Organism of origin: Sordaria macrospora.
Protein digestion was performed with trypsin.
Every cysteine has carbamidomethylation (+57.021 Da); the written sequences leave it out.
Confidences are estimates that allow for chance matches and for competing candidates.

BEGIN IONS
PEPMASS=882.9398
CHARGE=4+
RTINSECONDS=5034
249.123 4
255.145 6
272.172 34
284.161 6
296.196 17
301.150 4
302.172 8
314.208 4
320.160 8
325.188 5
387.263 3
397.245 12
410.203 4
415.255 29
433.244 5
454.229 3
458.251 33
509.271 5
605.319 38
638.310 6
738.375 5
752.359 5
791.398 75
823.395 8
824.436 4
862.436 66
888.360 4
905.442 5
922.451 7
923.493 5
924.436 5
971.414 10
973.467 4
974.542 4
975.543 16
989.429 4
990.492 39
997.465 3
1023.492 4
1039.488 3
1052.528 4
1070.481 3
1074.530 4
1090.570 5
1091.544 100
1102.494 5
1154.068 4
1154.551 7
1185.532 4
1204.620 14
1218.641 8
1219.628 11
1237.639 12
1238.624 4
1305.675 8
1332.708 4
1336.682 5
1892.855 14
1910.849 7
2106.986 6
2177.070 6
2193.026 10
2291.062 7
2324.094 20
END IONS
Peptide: LSITPSPQVENAVAENKDDSQTITQAWFWPR, fairly confident, 90%
Modifications: none; Elemental formula: C157H238N42O51; Calculated monoisotopic mass: 3527.7321 Da; Matched intensity: 71%; Bond coverage: 13 of 30; Species: Sordaria macrospora; Precursor neutral mass: 3527.730 Da
Marked peaks: 255.145 is y2-NH3 | 272.172 is y2 | 284.161 is int(SIT-H2O) | 296.196 is b3-H2O | 301.150 is int(TQA) | 302.172 is int(SIT) | 314.208 is b3 | 325.188 is int(PQV) | 387.263 is a4 | 397.245 is b4-H2O | 410.203 is int(PSPQ) | 415.255 is b4 | 454.229 is int(PQVE) | 458.251 is y3 | 509.271 is int(PSPQV) | 605.319 is y4 | 638.310 is int(PSPQVE) | 791.398 is y5 | 862.436 is y6 | 973.467 is y7-NH3 | 990.492 is y7 | 1091.544 is y8 | 1154.068 is b22-H2O^2 | 1154.551 is b22-NH3^2 | 1204.620 is y9 | 1237.639 is b12 | 1305.675 is y10 | 2193.026 is y18